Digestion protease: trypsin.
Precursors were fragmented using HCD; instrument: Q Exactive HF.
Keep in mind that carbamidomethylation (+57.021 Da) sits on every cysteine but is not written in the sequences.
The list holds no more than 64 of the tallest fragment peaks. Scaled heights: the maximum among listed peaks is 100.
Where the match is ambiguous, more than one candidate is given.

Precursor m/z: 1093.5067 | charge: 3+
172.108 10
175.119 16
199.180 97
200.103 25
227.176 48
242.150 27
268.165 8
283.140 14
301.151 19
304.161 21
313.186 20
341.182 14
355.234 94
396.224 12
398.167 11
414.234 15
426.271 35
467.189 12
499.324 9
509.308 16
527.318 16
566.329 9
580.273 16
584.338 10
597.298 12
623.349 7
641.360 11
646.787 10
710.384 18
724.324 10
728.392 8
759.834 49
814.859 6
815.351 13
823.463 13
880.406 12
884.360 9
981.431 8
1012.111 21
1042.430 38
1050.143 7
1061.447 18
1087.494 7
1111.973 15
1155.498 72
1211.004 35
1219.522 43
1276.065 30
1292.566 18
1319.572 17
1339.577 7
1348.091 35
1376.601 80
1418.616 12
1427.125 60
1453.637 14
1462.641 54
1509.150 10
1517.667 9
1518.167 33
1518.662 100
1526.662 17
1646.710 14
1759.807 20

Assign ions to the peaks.
y1+ +R 175.12 | y2+ +E 304.16 | y4+ +FE 580.27 | y6+ +GS 724.32 | y7+ +C 884.36 | y9+ +GT 1042.43 | y10+ +L 1155.50 | y11+ +H 1292.57 | y11++ 646.79 | y13+ +PE 1518.66 | y13++ 759.83 | y14+ +Q 1646.71 | y15+ +I 1759.81 | y15++ 880.41 | y17++ +SD 981.43 | y18++ +C 1061.45 | y19++ +T 1111.97 | y21++ +QS 1219.52 | y22++ +I 1276.07 | y23++ +S 1319.57 | y24++ +G 1348.09 | y25++ +G 1376.60 | y26++ +T 1427.13 | y27++ +A 1462.64 | y28++ +Q 1526.66 | b2+ +II 227.18 | b3+ +Q 355.23 | b4+ +A 426.27 | b5+ +T 527.32 | b6+ +G 584.34 | b7+ +G 641.36 | b8+ +S 728.39 | y14-H2O++ 814.86 | y14-NH3++ 815.35 | y21-NH3++ 1211.00 | y24-NH3++ 1339.58 | y26-NH3++ 1418.62 | y27-H2O++ 1453.64 | y28-H2O++ 1517.67 | y28-NH3++ 1518.17 | b5-H2O+ 509.31 | b6-H2O+ 566.33 | b7-H2O+ 623.35 | b8-H2O+ 710.38 | b9-H2O+ 823.46 | a2+ 199.18 | a5+ 499.32 | prec-H2O+++ 1087.49 | int QA-CO 172.11 | int QA 200.10 | int IQ 242.15 | int QAT-H2O 283.14 | int QAT 301.15 | int IQA 313.19 | int IQAT 414.23

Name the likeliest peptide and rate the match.
IIQATGGSIQSTCSDIQPEHLGTCGSFEER - 99%

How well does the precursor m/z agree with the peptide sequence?
That is an error of +0.1 ppm, since the calculated m/z is 1093.5066.

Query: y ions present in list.
y1, y2, y4, y6, y7, y9, y10, y11, y13, y14, y15, y17, y18, y19, y21, y22, y23, y24, y25, y26, y27 and y28.